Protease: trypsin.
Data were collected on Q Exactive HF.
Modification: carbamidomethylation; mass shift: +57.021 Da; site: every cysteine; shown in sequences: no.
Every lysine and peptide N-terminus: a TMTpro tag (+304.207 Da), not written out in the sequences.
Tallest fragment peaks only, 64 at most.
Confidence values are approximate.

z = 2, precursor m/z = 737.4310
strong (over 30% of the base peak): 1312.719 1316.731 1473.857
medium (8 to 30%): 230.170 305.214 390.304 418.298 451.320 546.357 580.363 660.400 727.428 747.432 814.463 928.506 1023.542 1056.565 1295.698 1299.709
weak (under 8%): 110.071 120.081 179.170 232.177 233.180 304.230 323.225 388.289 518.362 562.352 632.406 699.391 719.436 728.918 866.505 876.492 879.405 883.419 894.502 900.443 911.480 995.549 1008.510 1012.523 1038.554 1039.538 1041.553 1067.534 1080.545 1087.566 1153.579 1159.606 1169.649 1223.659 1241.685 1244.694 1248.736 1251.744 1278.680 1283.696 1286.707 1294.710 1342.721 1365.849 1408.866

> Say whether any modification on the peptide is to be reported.
No, there is none to report.

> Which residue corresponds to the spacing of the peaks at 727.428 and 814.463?
The separation is 87.035, consistent with serine (S) at residue mass 87.032.

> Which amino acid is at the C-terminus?
K = lysine.

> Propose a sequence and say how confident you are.
IQNSFEK
Chance of being right: 99%
Alternatives: none

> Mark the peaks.
y1: 451.320
y2: 580.363
y3: 727.428
y4: 814.463
y5: 928.506
y6: 1056.565
b1: 418.298
b2: 546.357
b3: 660.400
b4: 747.432
b5: 894.502
b6: 1023.542
y2-H2O: 562.352
y5-NH3: 911.480
y6-H2O: 1038.554
y6-NH3: 1039.538
b5-H2O: 876.492
a1: 390.304
a2: 518.362
a3: 632.406
a4: 719.436
a5: 866.505
a6: 995.549
precursor-NH3++: 728.918
precursor: 1473.857
F immonium: 120.081
cleaved tag: 305.214